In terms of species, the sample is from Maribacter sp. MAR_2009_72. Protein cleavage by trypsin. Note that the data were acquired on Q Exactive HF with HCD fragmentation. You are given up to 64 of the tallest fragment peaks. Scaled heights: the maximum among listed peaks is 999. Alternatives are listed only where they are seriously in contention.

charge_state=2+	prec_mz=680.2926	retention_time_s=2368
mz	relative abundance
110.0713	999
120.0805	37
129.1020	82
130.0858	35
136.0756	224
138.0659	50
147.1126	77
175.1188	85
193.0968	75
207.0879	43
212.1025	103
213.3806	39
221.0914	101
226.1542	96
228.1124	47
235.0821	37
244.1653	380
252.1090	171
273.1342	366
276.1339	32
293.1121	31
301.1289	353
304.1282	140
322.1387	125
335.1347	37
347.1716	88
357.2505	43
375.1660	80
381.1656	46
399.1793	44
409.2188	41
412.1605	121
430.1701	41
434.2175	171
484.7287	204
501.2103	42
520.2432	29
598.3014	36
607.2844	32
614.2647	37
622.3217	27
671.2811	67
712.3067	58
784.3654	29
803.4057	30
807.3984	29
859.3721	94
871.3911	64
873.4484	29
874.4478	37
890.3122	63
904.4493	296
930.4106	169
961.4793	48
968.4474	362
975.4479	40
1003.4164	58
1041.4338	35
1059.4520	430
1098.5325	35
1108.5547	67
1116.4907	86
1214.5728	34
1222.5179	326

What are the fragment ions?
110.0713 [imm H], 120.0805 [imm F], 136.0756 [imm Y], 175.1188 [y1], 273.1342 [a2], 293.1121 [YE internal], 301.1289 [b2], 412.1605 [b3-H2O], 430.1701 [b3], 434.2175 [y3], 501.2103 [b4], 671.2811 [parent-H2O^2], 712.3067 [y5], 859.3721 [y6], 930.4106 [y7], 1059.4520 [y8], 1222.5179 [y9]

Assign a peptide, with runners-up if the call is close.
HYEAFYDQMR (confidence 0.99)

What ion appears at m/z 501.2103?
The peak at m/z 501.2103 is b4: the first 4 residues (HYEA), charge 1+.

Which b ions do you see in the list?
b2, b3 and b4.